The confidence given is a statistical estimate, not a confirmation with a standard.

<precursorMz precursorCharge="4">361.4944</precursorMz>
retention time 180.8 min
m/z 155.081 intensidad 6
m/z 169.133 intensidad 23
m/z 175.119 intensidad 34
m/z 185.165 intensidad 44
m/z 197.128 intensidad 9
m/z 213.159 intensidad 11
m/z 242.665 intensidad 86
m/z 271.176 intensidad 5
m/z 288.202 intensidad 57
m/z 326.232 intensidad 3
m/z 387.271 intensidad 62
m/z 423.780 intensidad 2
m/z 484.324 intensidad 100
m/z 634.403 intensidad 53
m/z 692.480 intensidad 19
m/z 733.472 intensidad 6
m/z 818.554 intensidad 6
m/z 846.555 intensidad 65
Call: LVLRPLPGLPVIR [0.95]
Formula: C69H123N19O14
Precursor error: -0.8 ppm
Share of listed intensity explained: 90%
Protein: Succinate dehydrogenase iron-sulfur subunit (sdhB, Q88FA8)
Neutral mass: 1441.948 Da
Order not shown by the fragments: L1-V2, L3-L6, P7-G8
Peak annotations:
* 155.08 = internal PG
* 169.13 = internal PV-CO
* 175.12 = y1
* 185.17 = a2
* 197.13 = internal PV
* 213.16 = b2
* 242.67 = y4 2+
* 271.18 = y2-NH3
* 288.20 = y2
* 387.27 = y3
* 423.78 = b8 2+
* 484.32 = y4
* 692.48 = b6
* 818.55 = a8
* 846.56 = b8

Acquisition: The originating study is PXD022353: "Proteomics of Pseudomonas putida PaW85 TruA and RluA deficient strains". In terms of species, the sample is from Pseudomonas putida KT2440. Proteins were proteolysed with trypsin. Instrument = LTQ Orbitrap XL.